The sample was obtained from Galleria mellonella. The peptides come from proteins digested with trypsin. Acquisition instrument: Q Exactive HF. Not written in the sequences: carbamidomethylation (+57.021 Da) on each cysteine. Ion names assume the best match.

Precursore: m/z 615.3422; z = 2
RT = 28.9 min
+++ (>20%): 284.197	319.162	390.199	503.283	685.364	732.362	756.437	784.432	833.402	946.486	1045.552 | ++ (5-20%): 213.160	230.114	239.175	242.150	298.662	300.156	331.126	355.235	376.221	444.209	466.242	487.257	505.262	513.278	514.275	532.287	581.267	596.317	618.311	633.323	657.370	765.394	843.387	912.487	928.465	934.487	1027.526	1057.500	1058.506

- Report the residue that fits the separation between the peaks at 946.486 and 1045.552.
  That is a gap of 99.066, so it matches valine (V) (residue mass 99.068).

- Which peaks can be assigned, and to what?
  213.160 internal IV | 242.150 internal LAG | 284.197 b3 | 300.156 internal DLA | 319.162 y3 | 331.126 internal TND | 390.199 y4 | 444.209 internal LTND | 503.283 y5 | 514.275 y10-H2O^2 | 618.311 y6 | 833.402 y8 | 946.486 y9 | 1045.552 y10

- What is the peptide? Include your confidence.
  AIVLTNDLAGDK, 0.99

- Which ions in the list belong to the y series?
  y3, y4, y5, y6, y8, y9 and y10.